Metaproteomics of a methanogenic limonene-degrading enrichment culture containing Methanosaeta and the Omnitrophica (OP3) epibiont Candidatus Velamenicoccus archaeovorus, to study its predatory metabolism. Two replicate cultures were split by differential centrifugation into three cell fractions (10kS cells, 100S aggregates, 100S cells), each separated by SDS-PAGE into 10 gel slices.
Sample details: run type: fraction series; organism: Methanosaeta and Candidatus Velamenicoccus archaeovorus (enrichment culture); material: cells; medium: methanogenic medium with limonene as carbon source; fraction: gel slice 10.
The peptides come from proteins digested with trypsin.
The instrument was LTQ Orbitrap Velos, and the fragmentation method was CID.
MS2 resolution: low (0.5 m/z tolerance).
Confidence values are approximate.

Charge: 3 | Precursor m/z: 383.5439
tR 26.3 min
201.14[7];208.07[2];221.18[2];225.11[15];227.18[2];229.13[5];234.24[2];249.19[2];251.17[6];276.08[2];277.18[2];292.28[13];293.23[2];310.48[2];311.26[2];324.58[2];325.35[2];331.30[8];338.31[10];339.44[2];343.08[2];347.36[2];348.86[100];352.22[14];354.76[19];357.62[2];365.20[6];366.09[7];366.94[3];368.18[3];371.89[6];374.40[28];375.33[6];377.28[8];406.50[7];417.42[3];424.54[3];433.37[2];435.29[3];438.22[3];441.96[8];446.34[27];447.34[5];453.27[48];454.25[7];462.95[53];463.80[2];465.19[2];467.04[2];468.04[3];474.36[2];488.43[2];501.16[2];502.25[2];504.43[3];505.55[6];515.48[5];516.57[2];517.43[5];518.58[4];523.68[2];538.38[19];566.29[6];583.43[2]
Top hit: SHIDIHGLTR
Certainty: near certain
Elemental formula: C49H81N17O15; Precursor error: +0.1 ppm; Bond coverage: 6 of 9; Neutral mass: 1147.610 Da; Residues whose order the peaks leave open: G7-R10
Peak labels: [(348.86, "y(6)++"), (462.95, "y(8)++"), (453.27, "b(4)"), (446.34, "y(4)"), (354.76, "y(9)+++"), (225.11, "b(2)"), (352.22, "b(6)++"), (292.28, "y(5)++"), (338.31, "b(3)"), (454.25, "b(4) M+1"), (566.29, "b(5)"), (447.34, "y(4) M+1"), (435.29, "b(4)-H2O"), (583.43, "y(5)")]